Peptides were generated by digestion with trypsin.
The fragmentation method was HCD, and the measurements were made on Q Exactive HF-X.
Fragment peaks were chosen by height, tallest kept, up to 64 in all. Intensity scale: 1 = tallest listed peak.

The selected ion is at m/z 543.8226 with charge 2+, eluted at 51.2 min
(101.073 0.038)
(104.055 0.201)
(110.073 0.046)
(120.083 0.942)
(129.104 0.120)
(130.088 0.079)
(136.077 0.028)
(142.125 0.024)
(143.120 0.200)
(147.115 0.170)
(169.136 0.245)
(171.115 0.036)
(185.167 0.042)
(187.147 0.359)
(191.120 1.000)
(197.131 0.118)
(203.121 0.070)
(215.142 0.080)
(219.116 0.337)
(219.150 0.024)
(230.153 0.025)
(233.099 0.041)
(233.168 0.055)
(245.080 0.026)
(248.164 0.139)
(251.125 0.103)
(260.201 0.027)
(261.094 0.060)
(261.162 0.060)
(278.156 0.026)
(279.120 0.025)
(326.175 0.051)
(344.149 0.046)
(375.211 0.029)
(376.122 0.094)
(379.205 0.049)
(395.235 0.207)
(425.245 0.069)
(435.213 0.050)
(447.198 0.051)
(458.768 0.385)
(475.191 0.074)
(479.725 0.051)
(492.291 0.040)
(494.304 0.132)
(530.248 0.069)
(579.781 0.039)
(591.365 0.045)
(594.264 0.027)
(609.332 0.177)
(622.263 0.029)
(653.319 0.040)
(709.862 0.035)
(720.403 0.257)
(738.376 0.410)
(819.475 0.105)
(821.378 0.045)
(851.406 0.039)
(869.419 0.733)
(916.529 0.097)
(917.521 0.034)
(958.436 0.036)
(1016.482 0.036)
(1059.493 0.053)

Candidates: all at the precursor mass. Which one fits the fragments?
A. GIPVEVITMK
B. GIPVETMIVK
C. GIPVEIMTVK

A; GIPVEVITMK. The b and y ion matches total 10 for A, 7 for B and 7 for C.

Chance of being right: 99%
Identified fragments:
- 104.055: M immonium
- 129.104: y(1)-H2O+
- 130.088: y(1)-NH3+
- 143.120: a(2)+
- 147.115: y(1)+
- 171.115: b(2)+
- 278.156: y(2)+
- 326.175: internal PVE
- 379.205: y(3)+
- 425.245: internal PVEV
- 458.768: y(8)++
- 492.291: y(4)+
- 591.365: y(5)+
- 720.403: y(6)+
- 819.475: y(7)+
- 916.529: y(8)+